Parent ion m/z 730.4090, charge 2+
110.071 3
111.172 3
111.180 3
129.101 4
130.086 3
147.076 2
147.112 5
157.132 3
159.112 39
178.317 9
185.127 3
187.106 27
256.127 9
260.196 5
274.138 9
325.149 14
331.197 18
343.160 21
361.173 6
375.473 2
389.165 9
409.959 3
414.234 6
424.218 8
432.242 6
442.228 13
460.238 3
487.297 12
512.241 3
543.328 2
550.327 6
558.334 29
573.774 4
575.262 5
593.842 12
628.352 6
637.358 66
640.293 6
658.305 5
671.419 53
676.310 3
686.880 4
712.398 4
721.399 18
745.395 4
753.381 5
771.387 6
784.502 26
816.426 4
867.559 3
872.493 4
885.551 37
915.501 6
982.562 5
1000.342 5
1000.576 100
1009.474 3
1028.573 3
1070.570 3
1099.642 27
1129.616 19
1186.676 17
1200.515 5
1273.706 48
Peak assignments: 129.101 -> y1-18; 130.086 -> y1-17; 147.112 -> y1; 157.132 -> int(IA-28); 159.112 -> a2; 185.127 -> int(IA); 187.106 -> b2; 256.127 -> b3-18; 274.138 -> b3; 331.197 -> y3; 343.160 -> b4-18; 361.173 -> b4; 389.165 -> int(SSVD); 432.242 -> a5; 442.228 -> b5-18; 460.238 -> b5; 487.297 -> y4; 550.327 -> y10(2+); 558.334 -> y5; 575.262 -> b6; 593.842 -> y11(2+); 628.352 -> y12-18(2+); 637.358 -> y12(2+); 658.305 -> b7-18; 671.419 -> y6; 676.310 -> b7; 721.399 -> p-18(2+); 771.387 -> b8-18; 784.502 -> y7; 885.551 -> y8; 982.562 -> y9-18; 1000.576 -> y9; 1099.642 -> y10; 1129.616 -> b11; 1186.676 -> y11; 1273.706 -> y12
Best candidate: SVSSVDTIIARPSK
Posterior probability: 99%
Competing matches: none close
Theoretical neutral mass: 1458.8042 Da | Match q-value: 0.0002 | From protein: FHA domain-containing protein (FGENESH: predicted gene_13.219, A0A0K3CNH3) | Residues: 419-432 | Measured neutral mass: 1458.803 Da | Order not fixed by the main ion series: S1-V2, P12-S13

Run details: The study's record names Yarrowia lipolytica and Rhodotorula toruloides. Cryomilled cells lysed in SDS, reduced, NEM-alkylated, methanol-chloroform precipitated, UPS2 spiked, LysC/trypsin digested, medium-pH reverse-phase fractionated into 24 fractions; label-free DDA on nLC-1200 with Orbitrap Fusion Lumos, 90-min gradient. Sample details: strain: IFO0880; material: cells; method: label-free data-dependent acquisition, Orbitrap Fusion Lumos. enzyme=trypsin. Fragmentation by HCD.